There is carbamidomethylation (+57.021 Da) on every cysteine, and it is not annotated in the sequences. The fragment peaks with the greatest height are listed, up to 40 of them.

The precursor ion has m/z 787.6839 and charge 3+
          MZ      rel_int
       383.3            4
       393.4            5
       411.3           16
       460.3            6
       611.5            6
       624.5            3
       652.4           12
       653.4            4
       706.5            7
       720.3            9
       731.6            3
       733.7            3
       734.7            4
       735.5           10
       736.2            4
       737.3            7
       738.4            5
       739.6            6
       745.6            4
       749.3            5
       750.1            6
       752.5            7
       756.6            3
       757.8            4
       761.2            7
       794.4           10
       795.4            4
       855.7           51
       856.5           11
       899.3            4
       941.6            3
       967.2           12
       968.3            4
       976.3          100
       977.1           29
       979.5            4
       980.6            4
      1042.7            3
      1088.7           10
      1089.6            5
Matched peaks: {"y6": 460.3, "y9": 737.3, "y10": 794.4, "y13": 979.5, "y16++": 611.5, "y19++": 750.1, "y22++": 855.7, "y25++": 976.3, "y28++": 1088.7, "b6": 411.3, "b9": 652.4, "y25-H2O++": 967.2, "b19++ or y9-NH3": 720.3, "b9 isotope": 653.4, "y10 isotope": 795.4}
Candidates:
* GGAPGAPGSPGGGGYGGQGGAGGGYGGGGGR, probability 0.90
Mods: none | Molecular formula: C96H141N35O36 | Monoisotopic mass: 2360.0278 Da | Intensity explained: 64% | Cleavages seen: 9 of 30 | Precursor neutral mass: 2360.030 Da | Order taken from the database: G1-A3, P4-A6, P7-S9, P10-G12, G13-Y15, G16-Q18, G19-A21, G23-Y25, G26-R31

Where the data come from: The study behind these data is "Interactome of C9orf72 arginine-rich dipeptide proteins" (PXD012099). Organism(s): Drosophila melanogaster. The sample: material: brain (adult neurons); genotype: elavGS-driven polyPR (90-100 repeats) with GSTAP tag; treatment: bait: polyPR; extract: tandem affinity purification (GSTAP). Proteins were digested with trypsin. Run on LTQ Orbitrap Velos, fragmented with CID. Fragment tolerance: 0.5 m/z.